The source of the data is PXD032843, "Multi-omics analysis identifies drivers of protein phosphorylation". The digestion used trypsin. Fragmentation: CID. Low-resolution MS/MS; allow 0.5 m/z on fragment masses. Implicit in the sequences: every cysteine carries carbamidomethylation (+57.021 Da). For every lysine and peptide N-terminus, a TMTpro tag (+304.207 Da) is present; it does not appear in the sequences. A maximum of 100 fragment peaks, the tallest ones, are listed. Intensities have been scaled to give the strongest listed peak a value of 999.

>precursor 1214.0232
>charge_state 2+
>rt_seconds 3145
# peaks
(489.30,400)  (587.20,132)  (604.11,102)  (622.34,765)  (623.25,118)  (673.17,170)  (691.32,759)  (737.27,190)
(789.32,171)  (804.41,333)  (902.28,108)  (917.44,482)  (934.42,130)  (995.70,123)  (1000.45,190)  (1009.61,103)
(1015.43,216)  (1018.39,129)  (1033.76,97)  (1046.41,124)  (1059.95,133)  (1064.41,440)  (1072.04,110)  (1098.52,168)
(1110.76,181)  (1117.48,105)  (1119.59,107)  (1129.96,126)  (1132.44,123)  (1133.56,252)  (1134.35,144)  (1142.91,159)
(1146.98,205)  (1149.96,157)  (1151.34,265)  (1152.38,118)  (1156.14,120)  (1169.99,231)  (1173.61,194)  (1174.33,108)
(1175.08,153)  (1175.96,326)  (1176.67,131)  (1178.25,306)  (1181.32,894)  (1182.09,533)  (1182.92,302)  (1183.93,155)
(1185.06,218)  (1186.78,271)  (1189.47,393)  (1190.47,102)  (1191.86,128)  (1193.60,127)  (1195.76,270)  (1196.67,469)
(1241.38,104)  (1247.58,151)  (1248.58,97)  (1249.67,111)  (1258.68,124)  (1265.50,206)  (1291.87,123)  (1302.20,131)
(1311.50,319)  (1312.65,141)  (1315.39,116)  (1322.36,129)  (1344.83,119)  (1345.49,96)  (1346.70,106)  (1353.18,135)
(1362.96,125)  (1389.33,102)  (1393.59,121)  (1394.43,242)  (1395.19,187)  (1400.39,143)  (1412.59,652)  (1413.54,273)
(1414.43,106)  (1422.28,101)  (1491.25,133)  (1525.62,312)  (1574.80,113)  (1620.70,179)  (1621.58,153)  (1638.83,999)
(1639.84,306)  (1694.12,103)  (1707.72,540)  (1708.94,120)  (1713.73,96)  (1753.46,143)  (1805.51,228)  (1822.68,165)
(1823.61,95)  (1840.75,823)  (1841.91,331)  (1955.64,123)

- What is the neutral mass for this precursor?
  The m/z less the proton mass (1.00728), all multiplied by 2, is 2426.032 Da.

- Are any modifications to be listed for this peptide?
  Yes, report phosphorylation on S1.

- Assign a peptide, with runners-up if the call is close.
  * S(+79.97)DSDLLTCSPTEDATMGSR | 0.98

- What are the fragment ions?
  489.30 [b2-H3PO4]; 587.20 [b2]; 622.34 [y6]; 623.25 [y6 M+1]; 691.32 [b4-H3PO4]; 737.27 [y7]; 789.32 [b4]; 804.41 [b5-H3PO4]; 902.28 [b5]; 917.44 [b6-H3PO4]; 1015.43 [b6]; 1046.41 [y10-H2O]; 1064.41 [y10]; 1098.52 [b7-H2O]; 1151.34 [y11]; 1152.38 [y11 M+1]; 1265.50 [b9-H3PO4]; 1311.50 [y12]; 1312.65 [y12 M+1]; 1345.49 [b9-H2O]; 1412.59 [y13]; 1413.54 [y13 M+1]; 1525.62 [y14]; 1620.70 [y15-H2O]; 1621.58 [y15-H2O M+1]; 1638.83 [y15]; 1639.84 [y15 M+1]; 1707.72 [b13-H3PO4]; 1840.75 [y17]; 1841.91 [y17 M+1]

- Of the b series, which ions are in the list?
  b2, b4, b5 and b6.

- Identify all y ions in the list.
  y6, y7, y10, y11, y12, y13, y14, y15 and y17.

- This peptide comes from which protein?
  Ankyrin repeat and SAM domain-containing protein 1A (Anks1a, P59672), residues 642 to 660; number of other genes with the same peptide: 1.